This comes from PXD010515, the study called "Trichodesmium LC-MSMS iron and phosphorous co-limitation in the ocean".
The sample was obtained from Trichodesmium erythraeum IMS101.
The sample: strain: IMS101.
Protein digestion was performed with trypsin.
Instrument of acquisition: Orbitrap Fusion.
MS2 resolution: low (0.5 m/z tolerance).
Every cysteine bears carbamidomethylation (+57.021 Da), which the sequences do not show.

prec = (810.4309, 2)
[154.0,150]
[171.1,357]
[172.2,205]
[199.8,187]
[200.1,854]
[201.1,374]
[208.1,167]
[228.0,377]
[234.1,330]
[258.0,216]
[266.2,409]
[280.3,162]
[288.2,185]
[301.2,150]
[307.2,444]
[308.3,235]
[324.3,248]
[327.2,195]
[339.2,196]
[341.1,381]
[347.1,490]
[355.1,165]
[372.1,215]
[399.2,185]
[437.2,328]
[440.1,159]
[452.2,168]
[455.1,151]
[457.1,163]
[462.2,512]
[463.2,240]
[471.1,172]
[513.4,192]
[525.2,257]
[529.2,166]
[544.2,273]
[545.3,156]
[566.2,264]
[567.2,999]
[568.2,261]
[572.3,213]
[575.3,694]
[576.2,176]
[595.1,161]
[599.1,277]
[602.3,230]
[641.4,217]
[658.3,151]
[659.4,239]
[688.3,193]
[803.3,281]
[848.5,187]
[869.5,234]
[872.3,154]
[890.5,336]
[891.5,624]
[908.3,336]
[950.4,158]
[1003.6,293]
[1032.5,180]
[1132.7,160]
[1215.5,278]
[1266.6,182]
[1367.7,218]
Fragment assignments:
| m/z | ion |
|---|---|
| 200.1 | a2+ |
| 228.0 | b2+ |
| 234.1 | y2+ |
| 341.1 | b3+ |
| 347.1 | y3+ |
| 452.2 | b4-H2O+ |
| 462.2 | y4+ |
| 575.3 | y5+ |
| 576.2 | y5+ iso1 |
| 599.1 | b5-H2O+ |
| 688.3 | y6+ |
| 803.3 | y7+ |
| 890.5 | y8+ |
| 1003.6 | y9+ |
Potential peptides:
1) NLLEM(+15.99)ISDILDISK - 0.99
Mods: oxidation on M5
Chemical formula: C70H122N16O25S
Error: -0.9 ppm
Share of listed intensity explained: 31%
Bonds covered: 10 of 13
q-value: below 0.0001
From protein: Circadian input-output histidine kinase CikA (Tery_0544, Q118T0)
Position in protein: 374-387
Taxon: Trichodesmium erythraeum